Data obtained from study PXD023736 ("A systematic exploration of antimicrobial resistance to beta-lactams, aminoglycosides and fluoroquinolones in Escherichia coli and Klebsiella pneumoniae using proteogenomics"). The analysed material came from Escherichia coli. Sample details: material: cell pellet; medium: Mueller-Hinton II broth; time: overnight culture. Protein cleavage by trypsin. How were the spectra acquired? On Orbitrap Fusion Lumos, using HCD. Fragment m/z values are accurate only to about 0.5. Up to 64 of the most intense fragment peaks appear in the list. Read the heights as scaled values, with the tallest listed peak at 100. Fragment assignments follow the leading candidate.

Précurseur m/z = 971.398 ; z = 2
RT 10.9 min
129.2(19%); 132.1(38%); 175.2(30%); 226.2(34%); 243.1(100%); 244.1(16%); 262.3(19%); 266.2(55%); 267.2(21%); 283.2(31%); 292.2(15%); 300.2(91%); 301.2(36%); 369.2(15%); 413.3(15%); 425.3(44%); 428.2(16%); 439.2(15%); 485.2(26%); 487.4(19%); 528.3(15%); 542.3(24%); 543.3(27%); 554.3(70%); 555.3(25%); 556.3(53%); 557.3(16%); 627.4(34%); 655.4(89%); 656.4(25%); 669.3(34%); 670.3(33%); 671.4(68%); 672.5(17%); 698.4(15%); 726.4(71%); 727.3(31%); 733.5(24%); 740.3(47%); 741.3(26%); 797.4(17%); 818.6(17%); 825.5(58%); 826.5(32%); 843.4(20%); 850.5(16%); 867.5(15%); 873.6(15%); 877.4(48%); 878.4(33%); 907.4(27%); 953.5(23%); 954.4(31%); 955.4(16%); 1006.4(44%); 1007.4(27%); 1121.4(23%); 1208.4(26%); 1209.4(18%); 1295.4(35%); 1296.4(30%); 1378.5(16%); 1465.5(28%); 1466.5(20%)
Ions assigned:
y1	175.2
y2	262.3
y3	425.3
y4	554.3
y5	669.3
y6	740.3
y7	877.4
y8	1006.4
y9	1121.4
y10	1208.4
y11	1295.4
y15^2	850.5
b2	243.1
b3	300.2
b4	413.3
b2-NH3	226.2
b3-NH3	283.2
y4 iso1	555.3
y6 iso1	741.3
y7 iso1	878.4
y8 iso1	1007.4
y10 iso1	1209.4
y11 iso1	1296.4
Sequences that fit:
1) NQGLSM(ox)SSDEHADEYSR [99%]
Mods: oxidation on M6; Calculated mass: 1940.7806 Da; Share of listed intensity explained: 43%; Source protein: PF03932 family protein CutC (cutC, P67826); Position in protein: 211-227; Residues whose order the peaks leave open: N1-Q2, S5-M6